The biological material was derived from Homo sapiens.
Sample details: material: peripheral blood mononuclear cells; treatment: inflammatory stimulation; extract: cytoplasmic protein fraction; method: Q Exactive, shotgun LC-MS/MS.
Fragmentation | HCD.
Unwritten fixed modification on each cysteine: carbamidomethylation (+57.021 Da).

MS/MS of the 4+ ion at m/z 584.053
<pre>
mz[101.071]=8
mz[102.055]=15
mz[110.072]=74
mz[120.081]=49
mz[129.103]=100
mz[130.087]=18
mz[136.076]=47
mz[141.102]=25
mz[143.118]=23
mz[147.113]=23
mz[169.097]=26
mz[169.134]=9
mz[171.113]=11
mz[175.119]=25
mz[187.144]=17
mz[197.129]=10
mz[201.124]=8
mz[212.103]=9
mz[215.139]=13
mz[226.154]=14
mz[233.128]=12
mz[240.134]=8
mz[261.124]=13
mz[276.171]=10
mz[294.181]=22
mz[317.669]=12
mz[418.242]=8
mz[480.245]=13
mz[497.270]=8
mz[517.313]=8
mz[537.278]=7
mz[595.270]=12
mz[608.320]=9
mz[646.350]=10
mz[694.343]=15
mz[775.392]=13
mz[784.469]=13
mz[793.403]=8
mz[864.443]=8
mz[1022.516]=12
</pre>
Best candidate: APAVTQHAPYFKGTAVVN(+0.98)GEFK
Confidence: fairly high
Next best: none
PTMs: deamidation on N18 | Elemental formula: C108H161N27O31 | Share of listed intensity explained: 78% | Bonds covered: 10 of 21 | From protein: Thioredoxin-dependent peroxide reductase, mitochondrial (PRDX3, P30048) | Residues: 62-83 | Taxon: Homo sapiens | Observed mass: 2332.183 Da
Fragment annotation:
* 147.11 = y1
* 294.18 = y2
* 480.25 = y4
* 595.27 = y5
* 694.34 = y6
* 793.40 = y7
* 864.44 = y8
* 1022.52 = y10
* 169.10 = b2
* 240.13 = b3
* 129.10 = y1-H2O
* 130.09 = y1-NH3
* 276.17 = y2-H2O
* 775.39 = y7-H2O
* 141.10 = a2
* 143.12 = internal AV-CO
* 171.11 = internal AV
* 201.12 = internal VT
* 233.13 = internal PY-CO
* 261.12 = internal PY
* 497.27 = internal PAVTQ
* 101.07 = imm Q
* 102.06 = imm E
* 110.07 = imm H
* 120.08 = imm F
* 136.08 = imm Y